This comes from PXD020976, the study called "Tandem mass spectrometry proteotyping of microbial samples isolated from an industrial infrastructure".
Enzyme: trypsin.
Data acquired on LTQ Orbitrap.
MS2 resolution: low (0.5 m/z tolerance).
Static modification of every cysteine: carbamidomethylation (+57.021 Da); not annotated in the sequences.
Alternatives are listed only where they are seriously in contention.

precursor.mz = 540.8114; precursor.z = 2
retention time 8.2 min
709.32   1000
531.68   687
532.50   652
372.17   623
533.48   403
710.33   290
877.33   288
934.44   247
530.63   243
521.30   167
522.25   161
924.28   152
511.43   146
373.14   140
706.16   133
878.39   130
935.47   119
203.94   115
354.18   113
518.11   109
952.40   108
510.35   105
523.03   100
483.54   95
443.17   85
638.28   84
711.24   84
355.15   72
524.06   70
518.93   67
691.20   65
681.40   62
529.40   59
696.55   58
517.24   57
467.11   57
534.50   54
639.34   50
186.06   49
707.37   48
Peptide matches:
1. RPLGDVAPAGK (firm, 99%)
Chemical formula: C47H81N15O14
Error: -0.5 ppm
Matched intensity: 58%
Cleavages seen: 4 of 10
Observed mass: 1079.608 Da
Order not fixed by the main ion series: R1-V6, P8-A9
Peak assignments: 186.06 -> y2-H2O, 203.94 -> y2, 354.18 -> y4-H2O, 372.17 -> y4, 373.14 -> y4 M+1, 443.17 -> y5, 521.30 -> b5-H2O, 531.68 -> precursor-H2O^2, 638.28 -> b6, 681.40 -> a7, 691.20 -> b7-H2O, 709.32 -> b7, 710.33 -> b7 M+1, 877.33 -> b9, 878.39 -> b9 M+1, 934.44 -> b10, 935.47 -> b10 M+1